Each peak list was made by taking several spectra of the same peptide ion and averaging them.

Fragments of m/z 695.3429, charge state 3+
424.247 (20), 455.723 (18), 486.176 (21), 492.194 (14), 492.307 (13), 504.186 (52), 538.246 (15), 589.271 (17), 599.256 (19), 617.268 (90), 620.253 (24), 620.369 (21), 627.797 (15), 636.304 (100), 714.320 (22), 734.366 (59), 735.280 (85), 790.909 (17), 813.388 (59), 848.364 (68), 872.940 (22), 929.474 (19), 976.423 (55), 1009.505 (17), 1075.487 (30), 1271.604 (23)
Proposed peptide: TSDEAIPVPVVQIDQDSDR, 99%
Elemental formula: C87H142N24O35
Ions assigned:
492.19 y4+
620.25 y5+
735.28 y6+
848.36 y7+
976.42 y8+
1075.49 y9+
538.25 y9++
1271.60 y11+
636.30 y11++
734.37 y13++
790.91 y14++
504.19 b5+
617.27 b6+
714.32 b7+
813.39 b8+
1009.51 b10+
627.80 y11-NH3++
486.18 b5-H2O+
599.26 b6-H2O+
589.27 a6+
424.25 PVVQ internal
492.31 PVPVV internal
620.37 PVPVVQ internal

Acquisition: This one is from Zea mays. The spectra were recorded with CID fragmentation.